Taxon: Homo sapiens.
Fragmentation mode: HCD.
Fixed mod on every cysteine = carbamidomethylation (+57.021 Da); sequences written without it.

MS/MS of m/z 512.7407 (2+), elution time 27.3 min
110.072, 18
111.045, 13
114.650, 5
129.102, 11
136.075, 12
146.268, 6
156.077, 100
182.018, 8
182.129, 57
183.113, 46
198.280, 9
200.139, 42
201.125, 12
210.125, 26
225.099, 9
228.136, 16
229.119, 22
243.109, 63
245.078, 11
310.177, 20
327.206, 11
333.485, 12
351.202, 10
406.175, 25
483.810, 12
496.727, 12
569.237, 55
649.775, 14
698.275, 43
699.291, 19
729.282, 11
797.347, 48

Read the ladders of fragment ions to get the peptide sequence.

In neutral form, the 2+ precursor at m/z 512.7407 has a mass of 1023.467 Da.

y ladder from the C-terminus, baseline water + proton = 19.018:
y1 156.077: +137.059 = H
y2 243.109: +87.032 = S
y3 406.175: +163.066 = Y
y4 569.237: +163.062 = Y
y5 698.275: +129.038 = E
y6 797.347: +99.072 = V
Remainder from the last y ion to MH+: 227.13 = possibly A + R, or L/I + N, or Q + V (order not shown)

For the b series, read from the N-terminus and start from a proton (1.007):
b2 228.136: +227.129 = possibly A + R, or L/I + N, or Q + V (order not shown)
b3 327.206: +99.070 = V

That gives <gap 227.129>VEYYSH; these steps do not settle the rest.

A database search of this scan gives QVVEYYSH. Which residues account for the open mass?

227.129: QV, 227.127 by calculation
The peptide's calculated mass is 1023.466 Da.

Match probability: 99%
Marked peaks: y1 (156.077), y2 (243.109), y4 (569.237), y6 (797.347), y5 (698.275), a2 (200.139), b2-H2O (210.125), y3 (406.175), internal VE (229.119), b3-NH3 (310.177), imm. H (110.072), b2 (228.136), internal VE-CO (201.125), imm. Y (136.075), b3 (327.206), y2-H2O (225.099)